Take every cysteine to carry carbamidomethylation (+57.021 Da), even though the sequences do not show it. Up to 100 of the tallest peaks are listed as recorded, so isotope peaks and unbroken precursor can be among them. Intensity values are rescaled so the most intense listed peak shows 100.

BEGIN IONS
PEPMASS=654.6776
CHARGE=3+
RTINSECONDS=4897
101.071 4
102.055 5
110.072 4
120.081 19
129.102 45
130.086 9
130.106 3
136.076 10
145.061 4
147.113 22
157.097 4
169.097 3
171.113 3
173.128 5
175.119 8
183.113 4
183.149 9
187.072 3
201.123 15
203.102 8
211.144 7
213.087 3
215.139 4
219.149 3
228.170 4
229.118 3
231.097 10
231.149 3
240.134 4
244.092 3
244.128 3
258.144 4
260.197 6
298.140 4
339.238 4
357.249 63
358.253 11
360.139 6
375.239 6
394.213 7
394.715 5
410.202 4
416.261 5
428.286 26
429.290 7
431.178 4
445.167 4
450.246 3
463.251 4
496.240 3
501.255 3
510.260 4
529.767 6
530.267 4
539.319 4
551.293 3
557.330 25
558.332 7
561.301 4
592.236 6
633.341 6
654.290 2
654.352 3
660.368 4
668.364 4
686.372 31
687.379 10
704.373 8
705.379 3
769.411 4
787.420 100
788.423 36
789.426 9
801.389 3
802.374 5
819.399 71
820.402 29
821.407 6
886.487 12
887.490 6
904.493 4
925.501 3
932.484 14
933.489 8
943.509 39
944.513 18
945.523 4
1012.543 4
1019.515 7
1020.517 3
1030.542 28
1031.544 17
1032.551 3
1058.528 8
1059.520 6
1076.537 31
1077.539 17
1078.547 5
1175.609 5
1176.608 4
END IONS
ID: KVFSNGADLSGVTEEAPLK
Estimated confidence: 99%
Alternative assignments: none in contention
Elemental formula: C86H140N22O30
Cleavages seen: 15 of 18
Taxon: Homo sapiens
Measured neutral mass: 1961.011 Da
Residues the ladder does not order: K1-V2, S4-G6
Annotated peaks: 787.420 y7, 819.399 b8, 357.249 y3, 129.102 y1-18, 943.509 y9, 788.423 y7 iso1, 1076.537 b11, 686.372 y6, 820.402 b8 iso1, 1030.542 y10, 428.286 y4, 557.330 y5, 147.113 y1, 120.081 Imm-F, 944.513 y9 iso1, 1077.539 b11 iso1, 1031.544 y10 iso1, 201.123 int LS, 932.484 b9, 886.487 y8, 358.253 y3 iso1, 231.097 int TE, 687.379 y6 iso1, 130.086 y1-17, 789.426 y7 iso2, 933.489 b9 iso1, 203.102 int TE-28, 704.373 b7, 1058.528 b11-18, 394.213 y7^2, 211.144 b2-17, 429.290 y4 iso1, 1019.515 b10, 558.332 y5 iso1, 375.239 b3, 260.197 y2, 887.490 y8 iso1, 821.407 b8 iso2, 633.341 b6, 360.139 int TEE, 529.767 b11-18^2, 173.128 int LS-28, 1175.609 b12, 802.374 b8-17, 1078.547 b11 iso2, 394.715 y7^2 iso1, 102.055 Imm-E, 258.144 int LSG, 539.319 y5-18, 904.493 a9, 410.202 b8^2, 228.170 b2, 1176.608 b12 iso1, 339.238 y3-18, 240.134 int LSG-18, 945.523 y9 iso2, 769.411 y7-18, 668.364 y6-18, 298.140 int EAP, 510.260 b10^2, 157.097 int GV, 145.061 int SG, 530.267 b11-18^2 iso1, 431.178 int TEEA, 183.113 int LS-18, 463.251 y9-18^2, 229.118 int DL, 801.389 b8-18, 1032.551 y10 iso2, 705.379 b7 iso1, 187.072 int AD, 213.087 int TE-18, 1020.517 b10 iso1, 925.501 y9-18, 169.097 int AP, 130.106 y1-18 iso1, 244.092 int GAD, 501.255 b10-18^2, 244.128 int SGV

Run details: The sample was taken from Homo sapiens. The technique used to fragment the peptides was HCD.